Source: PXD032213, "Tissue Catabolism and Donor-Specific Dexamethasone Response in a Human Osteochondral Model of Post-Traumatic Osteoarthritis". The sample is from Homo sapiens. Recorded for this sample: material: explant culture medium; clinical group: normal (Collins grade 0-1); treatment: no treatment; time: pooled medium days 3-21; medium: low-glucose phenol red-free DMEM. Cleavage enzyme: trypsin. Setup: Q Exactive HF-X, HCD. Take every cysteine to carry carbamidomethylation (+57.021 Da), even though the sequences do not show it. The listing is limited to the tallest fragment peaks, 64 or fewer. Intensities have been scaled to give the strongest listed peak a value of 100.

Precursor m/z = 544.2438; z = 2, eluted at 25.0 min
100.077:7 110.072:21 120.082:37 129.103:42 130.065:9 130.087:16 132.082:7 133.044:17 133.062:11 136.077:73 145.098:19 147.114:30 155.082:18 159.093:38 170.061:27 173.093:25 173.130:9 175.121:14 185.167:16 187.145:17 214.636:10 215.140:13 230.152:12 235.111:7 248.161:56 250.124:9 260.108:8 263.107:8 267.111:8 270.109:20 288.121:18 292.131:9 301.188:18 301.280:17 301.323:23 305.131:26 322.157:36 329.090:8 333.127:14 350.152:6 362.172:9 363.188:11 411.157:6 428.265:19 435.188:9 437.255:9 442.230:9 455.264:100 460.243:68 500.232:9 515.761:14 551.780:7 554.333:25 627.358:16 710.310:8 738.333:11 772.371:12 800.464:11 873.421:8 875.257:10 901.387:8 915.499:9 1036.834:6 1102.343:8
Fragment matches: 129.103 (y1-H2O), 130.087 (y1-NH3), 136.077 (imm. Y), 147.114 (y1), 159.093 (imm. W), 230.152 (y2-H2O), 248.161 (y2), 322.157 (a2), 350.152 (b2), 363.188 (y3), 442.230 (y4-H2O), 460.243 (y4), 738.333 (y6), 901.387 (y7)
Suggested sequence: WYYDPN[Deamidated]TK (secure)
Chemical formula: C52H66N10O16
Theoretical neutral mass: 1086.4658 Da
Precursor error: +6.6 ppm
Share of listed intensity explained: 35%
Backbone bonds with an ion: 6 of 7
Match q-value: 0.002
Protein: Collagen alpha-3(VI) chain (COL6A3, P12111)
Protein positions: 3128-3135
Order not fixed by the main ion series: Y3-D4